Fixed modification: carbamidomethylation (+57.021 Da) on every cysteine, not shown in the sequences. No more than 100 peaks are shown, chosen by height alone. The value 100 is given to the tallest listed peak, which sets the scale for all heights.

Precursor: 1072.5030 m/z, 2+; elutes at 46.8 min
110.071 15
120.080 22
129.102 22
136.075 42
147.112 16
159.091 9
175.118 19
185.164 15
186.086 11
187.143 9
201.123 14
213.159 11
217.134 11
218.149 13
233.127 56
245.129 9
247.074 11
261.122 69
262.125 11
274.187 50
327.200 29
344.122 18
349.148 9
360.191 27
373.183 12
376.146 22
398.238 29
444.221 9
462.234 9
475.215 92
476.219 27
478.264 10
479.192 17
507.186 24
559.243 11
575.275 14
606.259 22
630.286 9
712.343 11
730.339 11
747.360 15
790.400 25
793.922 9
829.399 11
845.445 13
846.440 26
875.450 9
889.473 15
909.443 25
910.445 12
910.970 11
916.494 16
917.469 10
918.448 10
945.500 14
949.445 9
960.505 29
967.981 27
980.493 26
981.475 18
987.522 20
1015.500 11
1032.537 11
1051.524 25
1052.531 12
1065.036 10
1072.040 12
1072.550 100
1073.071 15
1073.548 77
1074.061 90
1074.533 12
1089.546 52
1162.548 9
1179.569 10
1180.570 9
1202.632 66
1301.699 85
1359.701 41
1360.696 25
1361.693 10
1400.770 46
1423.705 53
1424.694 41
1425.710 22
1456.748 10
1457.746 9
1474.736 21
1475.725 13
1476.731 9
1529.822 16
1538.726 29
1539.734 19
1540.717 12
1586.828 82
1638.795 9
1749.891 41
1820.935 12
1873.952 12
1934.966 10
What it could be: {"MDPYVDPFQAAGGSMVM[Oxidation]IAK": "highly likely", "MDPYVDPFQAAGGSM[Oxidation]VMIAK": "less likely"}
The doubt is over which residue is modified.
Elemental formula: C94H146N22O29S3; Theoretical neutral mass: 2142.9788 Da; Backbone bonds with an ion: 12 of 19; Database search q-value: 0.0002; Neutral mass: 2142.991 Da; Order not fixed by the main ion series: M1-D2, P7-F8, G12-V16, M17-I18
Peak assignments (first sequence):
120.080  imm F
129.102  y1-H2O
136.075  imm Y
147.112  y1
186.086  int. AGG
201.123  y2-NH3
218.149  y2
247.074  b2
344.122  b3
360.191  int. PYV
373.183  int. PFQ
376.146  int. DPY
444.221  int. PFQA
475.215  int. DPYV
476.219  int. DPYV isotope
478.264  y4
479.192  a4
507.186  b4
606.259  b5
712.343  y14²⁺
845.445  y9-CH4SO
909.443  y9
910.445  y9 isotope
949.445  y18²⁺
980.493  y10
987.522  y11-CH4SO
1051.524  y11
1052.531  y11 isotope
1162.548  y12-NH3
1179.569  y12
1180.570  y12 isotope
1359.701  y14-CH4SO
1360.696  y14-CH4SO isotope
1361.693  y14-CH4SO 2nd isotope
1423.705  y14
1474.736  y15-CH4SO
1538.726  y15
1539.734  y15 isotope

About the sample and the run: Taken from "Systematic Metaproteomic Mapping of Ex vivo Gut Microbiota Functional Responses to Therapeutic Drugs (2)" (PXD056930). Recorded for this sample: organism: human gut metagenome; material: feces (ex vivo cultured gut microbiota). Protein digestion was performed with trypsin. MS/MS on Orbitrap Exploris 480, fragmentation by HCD.